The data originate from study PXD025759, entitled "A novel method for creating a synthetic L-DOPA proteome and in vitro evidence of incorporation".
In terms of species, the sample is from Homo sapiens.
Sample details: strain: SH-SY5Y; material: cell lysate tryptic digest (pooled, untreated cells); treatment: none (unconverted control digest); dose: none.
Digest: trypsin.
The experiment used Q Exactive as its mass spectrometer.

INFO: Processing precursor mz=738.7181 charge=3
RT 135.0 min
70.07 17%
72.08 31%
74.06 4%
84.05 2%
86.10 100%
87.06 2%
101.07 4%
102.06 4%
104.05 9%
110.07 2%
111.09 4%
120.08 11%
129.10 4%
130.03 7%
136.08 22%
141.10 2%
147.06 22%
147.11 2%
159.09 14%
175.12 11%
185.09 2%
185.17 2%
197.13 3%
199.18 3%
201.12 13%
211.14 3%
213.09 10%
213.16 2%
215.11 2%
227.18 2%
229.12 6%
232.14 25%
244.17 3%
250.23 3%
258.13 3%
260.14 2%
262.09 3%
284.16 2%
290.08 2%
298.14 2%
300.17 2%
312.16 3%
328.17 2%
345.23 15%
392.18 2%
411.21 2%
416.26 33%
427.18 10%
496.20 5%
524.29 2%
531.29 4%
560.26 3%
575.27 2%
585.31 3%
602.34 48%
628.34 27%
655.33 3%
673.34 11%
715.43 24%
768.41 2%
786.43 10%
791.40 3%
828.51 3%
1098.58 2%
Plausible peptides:
1) LPVMTMIPDVDC(+71.04)LLWAIGR, 99%
Mods: propionamide on C12; Formula: C100H164N24O26S3; Calculated monoisotopic mass: 2213.1411 Da; Precursor error: -3.9 ppm; Protein match: Glutathione reductase, mitochondrial (GSR, P00390); Position in protein: 317-335; Protein's organism: Homo sapiens; Precursor neutral mass: 2213.132 Da; Order not fixed by the main ion series: L1-P2, V3-M6, P8-C12
What each peak is:
* 175.12 = y1
* 232.14 = y2
* 345.23 = y3
* 416.26 = y4
* 602.34 = y5
* 715.43 = y6
* 828.51 = y7
* 211.14 = b2
* 673.34 = b6
* 786.43 = b7
* 215.11 = y2-NH3
* 585.31 = y5-NH3
* 524.29 = b5-H2O
* 655.33 = b6-H2O
* 768.41 = b7-H2O
* 185.09 = internal PD-CO
* 197.13 = internal PV
* 199.18 = internal LL-CO
* 213.09 = internal PD
* 227.18 = internal LL
* 258.13 = internal WA
* 262.09 = internal DC(+71.04)-CO
* 290.08 = internal DC(+71.04)
* 300.17 = internal LW
* 312.16 = internal PDV
* 328.17 = internal PVM
* 427.18 = internal PDVD
* 560.26 = internal PVMTM
* 70.07 = immonium P
* 72.08 = immonium V
* 74.06 = immonium T
* 86.10 = immonium L/I
* 104.05 = immonium M
* 159.09 = immonium W
Probable co-eluting peptide: DLYANTVLSGGTTMYPGIADR (3+), giving b2 229.12, b3 392.18, y5 531.29, y6 628.34, y7 791.40